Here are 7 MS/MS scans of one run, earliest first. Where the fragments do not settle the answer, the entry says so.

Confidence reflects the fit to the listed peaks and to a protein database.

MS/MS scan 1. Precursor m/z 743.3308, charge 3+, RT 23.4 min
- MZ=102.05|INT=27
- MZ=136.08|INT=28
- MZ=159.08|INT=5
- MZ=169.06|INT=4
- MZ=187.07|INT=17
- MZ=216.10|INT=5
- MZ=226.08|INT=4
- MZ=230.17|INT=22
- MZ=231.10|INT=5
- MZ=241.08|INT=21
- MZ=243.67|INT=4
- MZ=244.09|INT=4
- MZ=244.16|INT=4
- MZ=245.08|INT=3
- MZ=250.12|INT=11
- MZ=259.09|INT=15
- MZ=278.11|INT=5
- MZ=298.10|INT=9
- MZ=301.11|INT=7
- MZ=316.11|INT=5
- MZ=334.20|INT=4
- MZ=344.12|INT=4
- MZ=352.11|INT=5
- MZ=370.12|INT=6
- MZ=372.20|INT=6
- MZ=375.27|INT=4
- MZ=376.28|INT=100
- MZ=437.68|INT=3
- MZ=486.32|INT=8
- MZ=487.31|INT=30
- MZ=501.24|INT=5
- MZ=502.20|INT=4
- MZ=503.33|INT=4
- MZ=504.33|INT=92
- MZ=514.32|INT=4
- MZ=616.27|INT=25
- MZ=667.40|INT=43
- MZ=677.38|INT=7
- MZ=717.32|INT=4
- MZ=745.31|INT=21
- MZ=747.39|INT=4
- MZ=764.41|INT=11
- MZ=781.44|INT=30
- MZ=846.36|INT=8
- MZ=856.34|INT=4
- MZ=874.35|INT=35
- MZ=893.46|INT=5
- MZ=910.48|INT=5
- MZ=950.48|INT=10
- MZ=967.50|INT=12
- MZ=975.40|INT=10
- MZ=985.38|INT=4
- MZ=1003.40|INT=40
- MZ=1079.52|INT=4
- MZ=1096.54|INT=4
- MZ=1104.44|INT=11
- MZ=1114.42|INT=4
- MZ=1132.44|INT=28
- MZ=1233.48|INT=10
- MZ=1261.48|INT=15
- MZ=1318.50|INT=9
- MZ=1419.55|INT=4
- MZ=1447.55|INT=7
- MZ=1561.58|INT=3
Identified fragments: 376.28 y(1) +K(tmt), 504.33 y(2) +Q, 667.40 y(3) +Y, 334.20 y(3)++, 781.44 y(4) +N, 910.48 y(5) +E, 967.50 y(6) +G, 1096.54 y(7) +E, 216.10 b(2) +SQ, 372.20 b(3) +R, 501.24 b(4) +E, 616.27 b(5) +D, 745.31 b(6) +E, 874.35 b(7) +E, 437.68 b(7)++, 1003.40 b(8) +E, 502.20 b(8)++, 1132.44 b(9) +E, 1261.48 b(10) +E, 1318.50 b(11) +G, 1447.55 b(12) +E, 1561.58 b(13) +N, 486.32 y(2)-H2O, 487.31 y(2)-NH3, 244.16 y(2)-NH3++, 764.41 y(4)-NH3, 893.46 y(5)-NH3, 950.48 y(6)-NH3, 1079.52 y(7)-NH3, 856.34 b(7)-H2O, 985.38 b(8)-H2O, 1114.42 b(9)-H2O, 717.32 a(6), 846.36 a(7), 975.40 a(8), 1104.44 a(9), 1233.48 a(10), 1419.55 a(12), 159.08 int EG-CO, 169.06 int EG-H2O, 187.07 int EG, 226.08 int EN-H2O, 231.10 int EE-CO, 241.08 int EE-H2O, 244.09 int EN, 245.08 int ED, 250.12 int NY-CO, 259.09 int EE, 278.11 int NY, 298.10 int EEG-H2O, 301.11 int GEN, 316.11 int EEG, 102.05 imm(E), 136.08 imm(Y), 230.17 cleaved tag
Proposed peptide: SQREDEEEEEGENYQK(tmt) (confidence 0.99)
Error: -0.4 ppm
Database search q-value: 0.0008
Source protein: Secretogranin-1 (CHGB, P05060)
Order taken from the database: S1-Q2

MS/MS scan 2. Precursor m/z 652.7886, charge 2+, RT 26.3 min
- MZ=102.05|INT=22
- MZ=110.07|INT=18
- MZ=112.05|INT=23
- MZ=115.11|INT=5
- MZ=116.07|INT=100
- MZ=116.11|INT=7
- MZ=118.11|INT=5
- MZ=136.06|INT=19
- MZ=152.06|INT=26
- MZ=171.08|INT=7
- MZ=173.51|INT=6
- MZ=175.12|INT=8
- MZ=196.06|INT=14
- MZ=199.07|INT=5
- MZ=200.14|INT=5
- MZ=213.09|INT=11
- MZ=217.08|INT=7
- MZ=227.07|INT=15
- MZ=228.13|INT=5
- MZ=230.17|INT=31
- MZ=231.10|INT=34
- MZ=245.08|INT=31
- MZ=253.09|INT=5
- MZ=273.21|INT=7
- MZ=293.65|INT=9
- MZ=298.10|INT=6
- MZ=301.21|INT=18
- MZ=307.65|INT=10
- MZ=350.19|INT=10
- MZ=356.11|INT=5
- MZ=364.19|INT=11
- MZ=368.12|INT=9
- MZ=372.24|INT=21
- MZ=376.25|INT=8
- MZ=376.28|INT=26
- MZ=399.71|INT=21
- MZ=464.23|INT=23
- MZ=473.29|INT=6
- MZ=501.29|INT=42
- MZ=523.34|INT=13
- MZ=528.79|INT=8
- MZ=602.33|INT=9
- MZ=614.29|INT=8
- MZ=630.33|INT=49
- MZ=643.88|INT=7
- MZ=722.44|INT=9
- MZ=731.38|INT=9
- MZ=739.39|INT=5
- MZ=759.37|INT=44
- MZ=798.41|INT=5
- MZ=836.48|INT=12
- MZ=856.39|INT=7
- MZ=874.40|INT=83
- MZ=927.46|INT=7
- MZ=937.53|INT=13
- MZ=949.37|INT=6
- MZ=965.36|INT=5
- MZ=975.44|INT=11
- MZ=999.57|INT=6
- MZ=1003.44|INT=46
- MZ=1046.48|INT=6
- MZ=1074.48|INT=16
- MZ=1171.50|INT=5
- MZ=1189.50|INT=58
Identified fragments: 116.07 y(1) +P, 231.10 y(2) +D, 301.21 b(1) +(tmt)-A, 372.24 b(2) +A, 501.29 b(3) +E, 630.33 b(4) +E, 759.37 b(5) +E, 874.40 b(6) +D, 1003.44 b(7) +E, 1074.48 b(8) +A, 1189.50 b(9) +D, 213.09 y(2)-H2O, 856.39 b(6)-H2O, 1171.50 b(9)-H2O, 273.21 a(1), 473.29 a(3), 602.33 a(4), 731.38 a(5), 975.44 a(7), 1046.48 a(8), 217.08 int ED-CO, 227.07 int ED-H2O, 245.08 int ED, 102.05 imm(E), 230.17 cleaved tag
Proposed peptide: (tmt)-AAEEEDEADP (confidence 0.99)
Error: +0.6 ppm
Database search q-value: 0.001
Source protein: Parathymosin (PTMS, P20962)
Order taken from the database: none

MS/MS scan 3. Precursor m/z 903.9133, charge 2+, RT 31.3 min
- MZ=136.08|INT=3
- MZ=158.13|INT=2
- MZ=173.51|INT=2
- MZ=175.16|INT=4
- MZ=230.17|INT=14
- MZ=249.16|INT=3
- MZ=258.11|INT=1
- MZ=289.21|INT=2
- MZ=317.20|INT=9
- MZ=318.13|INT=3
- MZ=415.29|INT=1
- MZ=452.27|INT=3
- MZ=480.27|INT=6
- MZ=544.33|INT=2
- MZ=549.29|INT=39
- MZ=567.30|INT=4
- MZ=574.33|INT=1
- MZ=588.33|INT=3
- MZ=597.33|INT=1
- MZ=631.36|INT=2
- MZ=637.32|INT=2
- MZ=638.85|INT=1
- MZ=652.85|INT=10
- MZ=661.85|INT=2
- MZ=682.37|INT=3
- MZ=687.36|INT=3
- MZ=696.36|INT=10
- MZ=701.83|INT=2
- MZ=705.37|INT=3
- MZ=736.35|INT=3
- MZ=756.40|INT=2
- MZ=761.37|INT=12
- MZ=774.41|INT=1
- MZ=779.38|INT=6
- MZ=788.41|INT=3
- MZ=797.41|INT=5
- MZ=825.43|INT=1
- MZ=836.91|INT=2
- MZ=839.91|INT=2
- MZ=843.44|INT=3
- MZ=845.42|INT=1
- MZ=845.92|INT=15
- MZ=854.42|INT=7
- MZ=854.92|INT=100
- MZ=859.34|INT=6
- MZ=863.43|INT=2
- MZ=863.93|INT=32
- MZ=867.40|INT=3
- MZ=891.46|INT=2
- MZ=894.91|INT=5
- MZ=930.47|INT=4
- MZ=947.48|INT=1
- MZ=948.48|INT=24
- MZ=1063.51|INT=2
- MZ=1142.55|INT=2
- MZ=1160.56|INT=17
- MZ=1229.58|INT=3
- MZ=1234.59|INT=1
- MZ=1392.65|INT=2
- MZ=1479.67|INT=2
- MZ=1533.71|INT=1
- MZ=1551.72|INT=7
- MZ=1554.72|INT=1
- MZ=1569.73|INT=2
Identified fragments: 318.13 y(3) +PSD, 891.46 y(6) +K(tmt)ES, 948.48 y(7) +G, 1063.51 y(8) +D, 1160.56 y(9) +P, 317.20 b(1) +(tmt)-S, 480.27 b(2) +Y, 859.34 b(5) +S(ph)PD, 637.32 b(7)++ +GK(tmt), 701.83 b(8)++ +E, 930.47 y(7)-H2O, 1142.55 y(9)-H2O, 1229.58 y(10)-H3PO4, 1392.65 y(11)-H3PO4, 549.29 b(3)-H3PO4, 761.37 b(5)-H3PO4, 588.33 b(7)-H3PO4++, 652.85 b(8)-H3PO4++, 696.36 b(9)-H3PO4++, 736.35 b(9)-H2O++, 1569.73 b(10)-NH3, 788.41 b(11)-H3PO4++, 289.21 a(1), 452.27 a(2), 854.92 precursor-H3PO4++, 894.91 precursor-H2O++, 415.29 int GK(tmt), 544.33 int GK(tmt)E, 631.36 int GK(tmt)ES, 756.40 int PDGK(tmt)E, 843.44 int PDGK(tmt)ES, 136.08 imm(Y), 230.17 cleaved tag
Proposed peptide: (tmt)-SYS(ph)PDGK(tmt)ESPSD (confidence 0.99)
Error: -0.3 ppm
Source protein: Matrin-3 (MATR3, P43243)
Order taken from the database: P10-D12

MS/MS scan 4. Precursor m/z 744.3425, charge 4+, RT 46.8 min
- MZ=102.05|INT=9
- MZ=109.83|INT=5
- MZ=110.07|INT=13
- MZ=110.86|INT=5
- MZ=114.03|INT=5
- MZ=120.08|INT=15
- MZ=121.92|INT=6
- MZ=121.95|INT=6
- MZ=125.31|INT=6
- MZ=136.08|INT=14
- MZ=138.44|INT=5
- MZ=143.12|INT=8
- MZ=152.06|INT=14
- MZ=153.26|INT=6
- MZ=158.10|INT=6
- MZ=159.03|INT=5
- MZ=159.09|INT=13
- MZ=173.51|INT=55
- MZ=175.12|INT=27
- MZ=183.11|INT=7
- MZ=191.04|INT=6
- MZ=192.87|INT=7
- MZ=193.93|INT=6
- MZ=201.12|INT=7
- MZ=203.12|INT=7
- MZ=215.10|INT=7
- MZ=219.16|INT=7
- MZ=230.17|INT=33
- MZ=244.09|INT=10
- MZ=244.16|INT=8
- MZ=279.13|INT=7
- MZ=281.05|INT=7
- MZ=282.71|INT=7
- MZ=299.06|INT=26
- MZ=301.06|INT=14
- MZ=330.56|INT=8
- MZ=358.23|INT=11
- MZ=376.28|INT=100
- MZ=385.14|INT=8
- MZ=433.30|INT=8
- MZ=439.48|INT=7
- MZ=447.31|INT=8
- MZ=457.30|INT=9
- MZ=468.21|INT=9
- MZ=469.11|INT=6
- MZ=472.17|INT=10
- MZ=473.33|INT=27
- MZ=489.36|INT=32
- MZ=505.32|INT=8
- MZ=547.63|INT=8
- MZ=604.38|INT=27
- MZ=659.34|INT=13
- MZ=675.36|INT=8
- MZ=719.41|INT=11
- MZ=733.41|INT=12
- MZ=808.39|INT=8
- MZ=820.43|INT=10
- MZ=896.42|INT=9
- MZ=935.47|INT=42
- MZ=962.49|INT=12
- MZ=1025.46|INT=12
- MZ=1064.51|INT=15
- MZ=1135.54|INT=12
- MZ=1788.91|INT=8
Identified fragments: 376.28 y(1) +K(tmt), 489.36 y(2) +L, 604.38 y(3) +D, 719.41 y(4) +D, 962.49 y(6) +DQ, 358.23 b(1) +(tmt)-Q, 457.30 b(2) +V, 733.41 b(4) +FE, 820.43 b(5) +S, 935.47 b(6) +D, 1064.51 b(7) +E, 1135.54 b(8) +A, 385.14 int PDGN(deam), 472.17 int PDGN(deam)S, 102.05 imm(E), 120.08 imm(F), 136.08 imm(Y), 230.17 cleaved tag
Proposed peptide: (tmt)-QVFESDEAPDGN(deam)SYQDDQDDLK(tmt) (confidence 0.70); (tmt)-QVFESDEAPDGNSYQ(deam)DDQDDLK(tmt) (confidence 0.15); another sequence or form (confidence 0.15)
Source protein: Dedicator of cytokinesis protein 7 (DOCK7, Q96N67)

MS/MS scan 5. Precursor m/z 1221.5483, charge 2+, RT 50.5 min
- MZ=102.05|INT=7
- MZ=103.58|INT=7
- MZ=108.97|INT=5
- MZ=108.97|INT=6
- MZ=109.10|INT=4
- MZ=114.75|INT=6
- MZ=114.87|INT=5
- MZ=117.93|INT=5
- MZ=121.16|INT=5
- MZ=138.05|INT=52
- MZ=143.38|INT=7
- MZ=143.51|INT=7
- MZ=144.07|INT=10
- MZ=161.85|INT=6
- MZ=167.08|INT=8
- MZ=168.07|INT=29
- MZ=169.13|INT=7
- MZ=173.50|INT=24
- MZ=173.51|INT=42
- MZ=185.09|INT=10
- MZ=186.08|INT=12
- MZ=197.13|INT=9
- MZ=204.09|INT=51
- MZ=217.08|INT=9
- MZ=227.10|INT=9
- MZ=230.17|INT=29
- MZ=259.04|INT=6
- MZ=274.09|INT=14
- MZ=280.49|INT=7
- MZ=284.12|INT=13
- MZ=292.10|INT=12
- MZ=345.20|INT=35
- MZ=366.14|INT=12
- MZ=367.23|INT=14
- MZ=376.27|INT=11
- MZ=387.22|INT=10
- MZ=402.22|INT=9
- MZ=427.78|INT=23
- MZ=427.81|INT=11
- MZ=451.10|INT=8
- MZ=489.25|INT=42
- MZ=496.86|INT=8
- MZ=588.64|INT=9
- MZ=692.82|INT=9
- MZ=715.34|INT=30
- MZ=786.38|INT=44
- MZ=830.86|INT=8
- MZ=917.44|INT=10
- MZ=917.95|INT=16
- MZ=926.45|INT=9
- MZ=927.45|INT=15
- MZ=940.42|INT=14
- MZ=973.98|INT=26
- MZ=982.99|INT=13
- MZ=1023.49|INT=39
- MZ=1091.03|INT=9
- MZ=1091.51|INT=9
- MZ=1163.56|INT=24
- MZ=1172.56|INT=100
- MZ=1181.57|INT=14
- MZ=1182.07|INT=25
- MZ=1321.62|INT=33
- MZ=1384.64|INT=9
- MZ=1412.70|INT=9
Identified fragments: 345.20 b(1) +(tmt)-D, 402.22 b(2) +G, 489.25 b(3) +S, 715.34 b(5) +PE, 786.38 b(6) +A, 926.45 b(16)++, 982.99 b(17)++ +L, 1091.03 b(19)++ +SE, 1023.49 b(9)-H2O, 917.44 b(16)-H2O++, 917.95 b(16)-NH3++, 973.98 b(17)-H2O++, 1172.56 precursor-H3PO4++, 102.05 imm(E), 230.17 cleaved tag
Proposed peptide: (tmt)-DGSPEAPASPEREEVALSEY(ph) (confidence 0.65); (tmt)-DGSPEAPAS(ph)PEREEVALSEY (confidence 0.25)
The doubt is over which residue is modified.
Source protein: Microtubule-associated protein 2 (MAP2, P11137)

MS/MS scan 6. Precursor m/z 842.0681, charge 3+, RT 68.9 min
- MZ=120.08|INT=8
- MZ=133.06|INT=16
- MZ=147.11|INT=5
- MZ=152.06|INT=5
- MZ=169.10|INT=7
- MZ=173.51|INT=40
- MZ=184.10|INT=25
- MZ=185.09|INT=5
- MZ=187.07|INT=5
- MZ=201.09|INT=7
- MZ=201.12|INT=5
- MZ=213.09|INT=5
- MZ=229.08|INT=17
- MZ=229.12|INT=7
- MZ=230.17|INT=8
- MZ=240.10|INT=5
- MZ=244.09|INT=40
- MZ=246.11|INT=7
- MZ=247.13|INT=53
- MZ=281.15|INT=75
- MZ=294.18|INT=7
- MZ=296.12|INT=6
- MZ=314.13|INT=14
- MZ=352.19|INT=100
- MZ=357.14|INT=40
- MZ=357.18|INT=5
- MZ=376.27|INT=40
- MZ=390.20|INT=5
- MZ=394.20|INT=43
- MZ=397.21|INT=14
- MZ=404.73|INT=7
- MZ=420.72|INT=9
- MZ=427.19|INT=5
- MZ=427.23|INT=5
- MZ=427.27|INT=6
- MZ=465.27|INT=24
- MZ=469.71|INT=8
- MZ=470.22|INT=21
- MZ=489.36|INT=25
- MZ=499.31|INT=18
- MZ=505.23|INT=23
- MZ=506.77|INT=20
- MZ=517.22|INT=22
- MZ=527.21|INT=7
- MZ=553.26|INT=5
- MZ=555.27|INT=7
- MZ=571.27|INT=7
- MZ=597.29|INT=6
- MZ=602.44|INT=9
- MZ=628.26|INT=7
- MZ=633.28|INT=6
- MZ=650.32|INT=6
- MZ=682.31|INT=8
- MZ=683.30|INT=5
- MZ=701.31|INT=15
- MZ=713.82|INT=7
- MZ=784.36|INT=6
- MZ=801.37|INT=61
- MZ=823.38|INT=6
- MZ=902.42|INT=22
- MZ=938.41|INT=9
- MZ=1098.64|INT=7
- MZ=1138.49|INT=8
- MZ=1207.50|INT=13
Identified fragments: 133.06 y(1) +N, 517.22 y(5), 701.31 y(7) +PS, 597.29 b(3) +(tmt)-SLS(ph), 823.38 b(5) +PE, 938.41 b(6) +D, 1138.49 b(8) +AE, 187.07 y(2)-NH3, 683.30 y(7)-H2O, 499.31 b(3)-H3PO4, 1207.50 b(9)-H2O, 230.17 cleaved tag
Proposed peptide: (tmt)-SLS(ph)PEDAESLSVLSVPSPDTAN (confidence 0.85); another sequence or form (confidence 0.15)
Error: -0.3 ppm
Source protein: Microtubule-associated protein 1A (MAP1A, P78559)
Order taken from the database: S1-S3, P4-E5, A7-E8, S9-V15, P16-S17, P18-A21

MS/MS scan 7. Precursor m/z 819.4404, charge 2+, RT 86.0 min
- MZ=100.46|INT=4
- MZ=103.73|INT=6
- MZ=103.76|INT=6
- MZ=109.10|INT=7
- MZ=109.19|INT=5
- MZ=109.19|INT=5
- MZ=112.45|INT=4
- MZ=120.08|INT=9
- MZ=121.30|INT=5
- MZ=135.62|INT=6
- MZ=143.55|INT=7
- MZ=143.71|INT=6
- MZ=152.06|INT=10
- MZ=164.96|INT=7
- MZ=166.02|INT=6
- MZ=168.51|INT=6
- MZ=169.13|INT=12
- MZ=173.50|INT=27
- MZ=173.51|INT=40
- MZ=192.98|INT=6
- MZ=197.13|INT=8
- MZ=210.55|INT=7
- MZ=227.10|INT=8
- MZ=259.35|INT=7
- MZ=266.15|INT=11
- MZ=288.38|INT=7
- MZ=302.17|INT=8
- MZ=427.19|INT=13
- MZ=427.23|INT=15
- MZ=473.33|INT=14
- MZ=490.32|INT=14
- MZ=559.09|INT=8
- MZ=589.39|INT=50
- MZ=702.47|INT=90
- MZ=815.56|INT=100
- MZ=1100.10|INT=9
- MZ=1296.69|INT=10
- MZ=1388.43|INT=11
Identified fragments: 302.17 y(3) +PVS, 490.32 b(2) +(tmt)-LF, 589.39 b(3) +V, 702.47 b(4) +L, 815.56 b(5) +L, 169.13 int PV-CO, 197.13 int PV, 227.10 int PE, 120.08 imm(F)
Proposed peptide: (tmt)-LFVLLPEQS(ph)PVS (confidence 0.65); another sequence or form (confidence 0.35)

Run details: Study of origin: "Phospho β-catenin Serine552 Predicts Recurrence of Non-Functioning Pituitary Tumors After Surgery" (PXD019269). The sample was obtained from Homo sapiens. Experimental condition: material: pituitary tumour tissue; clinical group: non-functioning pituitary tumour; extract: TiO2 phosphopeptide enrichment; tmt channels: non-invasive/non-recurrent (126), invasive (127, 129), recurrent (130); fraction: bRPLC fraction 7. Digestion protease: trypsin. The spectra come from LTQ Orbitrap, and fragmentation was by HCD.